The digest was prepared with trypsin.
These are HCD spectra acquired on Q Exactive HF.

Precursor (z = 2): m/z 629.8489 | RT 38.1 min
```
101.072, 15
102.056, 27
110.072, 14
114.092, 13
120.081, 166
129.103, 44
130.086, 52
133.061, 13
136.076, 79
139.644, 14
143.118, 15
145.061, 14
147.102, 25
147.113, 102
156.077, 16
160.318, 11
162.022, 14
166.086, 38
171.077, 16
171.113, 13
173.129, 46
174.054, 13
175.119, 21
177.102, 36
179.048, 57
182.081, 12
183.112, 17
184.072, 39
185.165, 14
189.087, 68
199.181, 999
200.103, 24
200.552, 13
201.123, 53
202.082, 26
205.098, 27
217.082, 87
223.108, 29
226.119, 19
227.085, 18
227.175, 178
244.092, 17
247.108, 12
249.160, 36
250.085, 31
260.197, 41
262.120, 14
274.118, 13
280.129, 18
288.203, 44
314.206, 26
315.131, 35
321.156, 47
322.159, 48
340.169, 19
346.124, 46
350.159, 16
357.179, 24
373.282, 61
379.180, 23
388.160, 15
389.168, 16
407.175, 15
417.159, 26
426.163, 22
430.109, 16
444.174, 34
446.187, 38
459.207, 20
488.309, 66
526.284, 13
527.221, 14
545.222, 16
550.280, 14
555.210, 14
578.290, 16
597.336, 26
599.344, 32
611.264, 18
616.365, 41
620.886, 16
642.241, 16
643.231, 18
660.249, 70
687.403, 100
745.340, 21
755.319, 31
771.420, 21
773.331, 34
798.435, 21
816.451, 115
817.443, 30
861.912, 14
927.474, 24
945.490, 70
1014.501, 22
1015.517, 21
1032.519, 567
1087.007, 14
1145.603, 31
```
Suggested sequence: LISEEAQDLLK - 99%
Modified residues: none | Molecular formula: C55H95N13O20 | Precursor error: +1.3 ppm | Intensity explained: 65% | Backbone bonds with an ion: 10 of 10 | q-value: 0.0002 | Measured neutral mass: 1257.683 Da
Matched peaks:
- 147.113: y1
- 260.197: y2
- 373.282: y3
- 488.309: y4
- 616.365: y5
- 687.403: y6
- 816.451: y7
- 945.490: y8
- 1032.519: y9
- 1145.603: y10
- 227.175: b2
- 314.206: b3
- 129.103: y1-H2O
- 130.086: y1-NH3
- 599.344: y5-NH3
- 798.435: y7-H2O
- 927.474: y8-H2O
- 1014.501: y9-H2O
- 199.181: a2
- 173.129: internal-IS-CO
- 183.112: internal-IS-H2O
- 189.087: internal-SE-CO
- 200.103: internal-AQ
- 201.123: internal-IS
- 217.082: internal-SE
- 244.092: internal-QD
- 315.131: internal-AQD
- 346.124: internal-SEE
- 357.179: internal-QDL
- 417.159: internal-SEEA
- 444.174: internal-EAQD
- 459.207: internal-ISEE
- 101.072: immonium Q
- 102.056: immonium E